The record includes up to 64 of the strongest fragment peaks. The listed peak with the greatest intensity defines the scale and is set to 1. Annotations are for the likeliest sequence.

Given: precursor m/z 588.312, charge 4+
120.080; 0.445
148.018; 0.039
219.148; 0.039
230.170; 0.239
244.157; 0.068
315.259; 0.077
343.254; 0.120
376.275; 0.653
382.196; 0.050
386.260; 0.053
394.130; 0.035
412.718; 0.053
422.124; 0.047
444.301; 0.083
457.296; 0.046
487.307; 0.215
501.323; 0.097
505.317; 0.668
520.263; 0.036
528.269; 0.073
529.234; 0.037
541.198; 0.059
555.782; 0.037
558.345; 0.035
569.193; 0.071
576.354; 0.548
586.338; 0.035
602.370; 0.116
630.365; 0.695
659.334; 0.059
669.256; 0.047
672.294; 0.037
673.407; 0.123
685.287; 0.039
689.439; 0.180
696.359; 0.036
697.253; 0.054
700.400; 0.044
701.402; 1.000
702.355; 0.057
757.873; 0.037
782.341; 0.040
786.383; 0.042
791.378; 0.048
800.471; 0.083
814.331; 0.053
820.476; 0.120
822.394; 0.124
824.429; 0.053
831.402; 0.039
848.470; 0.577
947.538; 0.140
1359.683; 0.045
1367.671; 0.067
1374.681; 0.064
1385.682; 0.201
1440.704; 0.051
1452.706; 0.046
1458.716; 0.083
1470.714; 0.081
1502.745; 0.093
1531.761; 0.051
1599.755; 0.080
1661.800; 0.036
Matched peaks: b5+ = 701.402; b4+ = 630.365; y2+ = 505.317; y1+ = 376.275; b6+ = 848.470; y3+ = 576.354; imm F = 120.080; whole tag = 230.170; y2-H2O+ = 487.307; y10-H2O+ = 1385.682; y4+ = 689.439; b7+ = 947.538; a5+ = 673.407; a6+ = 820.476; b1+ = 343.254; a4+ = 602.370; b3+ = 501.323; b2+ = 444.301; a1+ = 315.259; y2-H2O++ = 244.157; y10++ = 702.355; y5-H2O++ = 412.718; y5-H2O+ = 824.429; y8-H2O++ = 555.782; b13+ = 1661.800; y7-H2O++ = 520.263; y3-H2O+ = 558.345
Proposed peptide: (+229.16)-ITGEAFVQFASQELAEK(+229.16) plus an aluminium ion in place of three protons (+23.958 Da), site not determined, good
Species: Mus musculus
Measured neutral mass: 2349.219 Da

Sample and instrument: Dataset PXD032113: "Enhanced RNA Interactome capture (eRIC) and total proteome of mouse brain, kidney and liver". Material from Mus musculus was analysed. The digestion used trypsin. Instrument for these spectra: Orbitrap Fusion Lumos.